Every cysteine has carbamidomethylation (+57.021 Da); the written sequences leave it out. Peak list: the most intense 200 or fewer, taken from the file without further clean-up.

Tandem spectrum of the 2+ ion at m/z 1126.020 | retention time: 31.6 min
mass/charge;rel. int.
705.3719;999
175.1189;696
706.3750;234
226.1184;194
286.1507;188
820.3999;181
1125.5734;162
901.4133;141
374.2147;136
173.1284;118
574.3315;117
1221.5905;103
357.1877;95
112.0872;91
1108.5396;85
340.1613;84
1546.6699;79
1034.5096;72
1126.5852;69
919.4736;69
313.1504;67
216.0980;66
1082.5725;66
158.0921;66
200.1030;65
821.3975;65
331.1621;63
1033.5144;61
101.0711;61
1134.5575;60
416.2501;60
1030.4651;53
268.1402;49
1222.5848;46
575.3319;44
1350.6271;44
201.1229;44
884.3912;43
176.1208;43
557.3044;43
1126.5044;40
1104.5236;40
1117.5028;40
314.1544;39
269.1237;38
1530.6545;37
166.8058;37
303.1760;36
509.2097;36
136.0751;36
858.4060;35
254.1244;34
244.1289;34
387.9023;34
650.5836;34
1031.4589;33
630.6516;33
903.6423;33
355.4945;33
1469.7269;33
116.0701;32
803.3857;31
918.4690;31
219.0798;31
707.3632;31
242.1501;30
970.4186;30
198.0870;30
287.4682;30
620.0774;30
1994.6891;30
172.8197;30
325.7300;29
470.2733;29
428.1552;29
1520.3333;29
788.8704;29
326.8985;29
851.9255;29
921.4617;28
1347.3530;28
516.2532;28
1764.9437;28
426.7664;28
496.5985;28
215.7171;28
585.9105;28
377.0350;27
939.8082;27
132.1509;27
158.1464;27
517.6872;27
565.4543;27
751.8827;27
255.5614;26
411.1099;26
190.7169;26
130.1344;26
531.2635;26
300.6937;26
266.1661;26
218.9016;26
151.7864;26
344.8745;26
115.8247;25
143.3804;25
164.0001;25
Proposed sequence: [Carbamyl]-SLSQGNRDESTNVDMSLAQR, probability 0.99
Formula: C87H147N31O37S; Monoisotopic mass: 2250.0295 Da; From protein: Annexin A11 (ANXA11, P50995); Location: 340-359; Protein's organism: Homo sapiens; Observed mass: 2250.025 Da; Order taken from the database: S1-L2, Q4-D8, S16-L17
Interpreted peaks:
m/z 705.37: y6
m/z 175.12: y1
m/z 706.38: y6 isotope
m/z 226.12: b2-H2O
m/z 286.15: y2-NH3
m/z 820.40: y7
m/z 901.41: b8
m/z 374.21: y3
m/z 173.13: int LS-CO
m/z 574.33: y5
m/z 1221.59: y11
m/z 357.19: y3-NH3
m/z 112.09: immonium R-NH3
m/z 1546.67: b14
m/z 1034.51: y9 isotope
m/z 919.47: y8
m/z 313.15: b3-H2O
m/z 216.10: int SQ
m/z 158.09: y1-NH3
m/z 200.10: int AQ
m/z 821.40: y7 isotope
m/z 331.16: b3
m/z 1033.51: y9
m/z 101.07: immonium Q
m/z 1134.56: y10
m/z 1030.47: b9
m/z 1222.58: y11 isotope
m/z 575.33: y5 isotope
m/z 1350.63: y12
m/z 201.12: int LS
m/z 884.39: b8-NH3
m/z 176.12: y1 isotope
m/z 557.30: y5-NH3
m/z 303.18: y2
m/z 244.13: b2
m/z 219.08: int MS
m/z 198.09: int SQ-H2O
m/z 470.27: y4-NH3

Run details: Sample from Homo sapiens. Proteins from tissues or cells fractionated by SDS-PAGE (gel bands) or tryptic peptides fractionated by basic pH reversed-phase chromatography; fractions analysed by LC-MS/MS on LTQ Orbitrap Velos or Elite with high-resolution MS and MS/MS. Recorded for this sample: clinical group: histologically normal; time: adult; material: monocytes; extract: basic reversed-phase peptide fractionation; method: basic reversed-phase fractionation, LTQ Orbitrap Velos; fraction: 21. Method used for fragmentation: HCD.